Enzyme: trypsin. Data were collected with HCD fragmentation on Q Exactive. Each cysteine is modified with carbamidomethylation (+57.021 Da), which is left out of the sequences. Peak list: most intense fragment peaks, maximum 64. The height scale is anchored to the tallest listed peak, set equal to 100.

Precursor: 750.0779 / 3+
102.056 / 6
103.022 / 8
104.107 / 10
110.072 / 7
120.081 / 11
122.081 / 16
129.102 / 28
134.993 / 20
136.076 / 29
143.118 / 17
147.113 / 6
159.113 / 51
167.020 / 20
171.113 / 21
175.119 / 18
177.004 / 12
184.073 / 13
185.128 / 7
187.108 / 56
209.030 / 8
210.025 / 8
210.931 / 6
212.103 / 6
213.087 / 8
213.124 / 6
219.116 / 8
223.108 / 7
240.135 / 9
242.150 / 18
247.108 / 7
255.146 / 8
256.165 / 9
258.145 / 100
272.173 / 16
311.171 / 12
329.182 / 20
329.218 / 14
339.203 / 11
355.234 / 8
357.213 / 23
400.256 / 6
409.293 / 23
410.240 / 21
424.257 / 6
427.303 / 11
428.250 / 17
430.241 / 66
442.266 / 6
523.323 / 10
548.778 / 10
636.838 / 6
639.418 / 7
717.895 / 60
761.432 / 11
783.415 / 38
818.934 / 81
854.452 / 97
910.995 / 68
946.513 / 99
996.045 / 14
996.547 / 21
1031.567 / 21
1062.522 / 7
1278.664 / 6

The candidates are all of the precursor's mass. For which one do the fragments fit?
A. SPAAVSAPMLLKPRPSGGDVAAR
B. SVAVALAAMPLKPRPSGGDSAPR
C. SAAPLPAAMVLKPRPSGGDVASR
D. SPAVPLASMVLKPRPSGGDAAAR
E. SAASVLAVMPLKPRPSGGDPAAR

Choice B, SVAVALAAMPLKPRPSGGDSAPR.

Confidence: confident
Labelled peaks:
- internal VA-CO, 143.118
- a2+, 159.113
- internal VA, 171.113
- y1+, 175.119
- internal AL, 185.128
- b2+, 187.108
- b3-H2O+, 240.135
- internal AVA, 242.150
- y2-NH3+, 255.146
- internal ALA, 256.165
- b3+, 258.145
- y2+, 272.173
- a4+, 329.218
- b4-H2O+, 339.203
- internal AVAL, 355.234
- b4+, 357.213
- a5+, 400.256
- b5-H2O+, 410.240
- b5+, 428.250
- y4+, 430.241
- b6-H2O+, 523.323
- y11++, 548.778
- y14++, 717.895
- y15++, 783.415
- y16++, 818.934
- y17++, 854.452
- y18++, 910.995
- y19++, 946.513
- y20++, 996.045
- y20++ isotope, 996.547
- y21++, 1031.567